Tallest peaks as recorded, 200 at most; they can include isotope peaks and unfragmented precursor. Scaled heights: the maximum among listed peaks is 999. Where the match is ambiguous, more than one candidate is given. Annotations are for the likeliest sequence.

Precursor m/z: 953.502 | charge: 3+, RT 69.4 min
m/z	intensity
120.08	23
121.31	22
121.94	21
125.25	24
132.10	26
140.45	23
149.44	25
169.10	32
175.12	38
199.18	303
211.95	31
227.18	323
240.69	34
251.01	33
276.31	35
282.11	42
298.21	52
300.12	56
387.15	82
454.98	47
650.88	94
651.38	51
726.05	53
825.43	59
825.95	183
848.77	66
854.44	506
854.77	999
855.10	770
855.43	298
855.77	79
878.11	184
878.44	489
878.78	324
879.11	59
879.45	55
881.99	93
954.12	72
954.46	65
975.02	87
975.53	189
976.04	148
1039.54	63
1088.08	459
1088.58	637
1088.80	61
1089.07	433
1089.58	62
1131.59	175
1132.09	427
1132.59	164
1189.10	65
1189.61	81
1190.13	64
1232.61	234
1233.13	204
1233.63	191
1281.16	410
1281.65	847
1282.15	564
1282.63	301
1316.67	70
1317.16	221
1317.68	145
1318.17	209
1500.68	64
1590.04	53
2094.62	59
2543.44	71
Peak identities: 175.12 [y1 +R], 650.88 [y11^2+], 825.43 [y14^2+ +SFD], 881.99 [y15^2+ +L], 975.02 [y16^2+ +W], 1039.54 [y17^2+ +E], 1088.08 [y18^2+ +P], 1131.59 [y19^2+ +S], 1189.10 [y20^2+ +D], 1232.61 [y21^2+ +S], 1281.16 [y22^2+ +P], 854.44 [y22^3+], 1316.67 [y23^2+ +A], 878.11 [y23^3+], 227.18 [b2 +LL], 298.21 [b3 +A], 199.18 [a2], 282.11 [internal PSD-H2O], 300.12 [internal PSD], 387.15 [internal PSDS], 120.08 [immonium F], 651.38 [y11^2+ M+1], 854.77 [y22^3+ M+1], 855.10 [y22^3+ M+2], 855.43 [y22^3+ M+3], 878.44 [y23^3+ M+1], 878.78 [y23^3+ M+2], 975.53 [y16^2+ M+1], 976.04 [y16^2+ M+2], 1088.58 [y18^2+ M+1], 1089.07 [y18^2+ M+2], 1089.58 [y18^2+ M+3], 1132.09 [y19^2+ M+1], 1132.59 [y19^2+ M+2], 1189.61 [y20^2+ M+1]
Assignment: LLAPSDSPEWLSFDVTGVVRQWLSR
Assignment confidence: confident, 99%
Molecular formula: C131H200N34O38; Organism: Homo sapiens; Precursor neutral mass: 2857.484 Da; Residues the ladder does not order: S12-D14, V15-S24

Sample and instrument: Sample source (organism): Homo sapiens. Protein digestion was performed with trypsin. Dissociation method: HCD.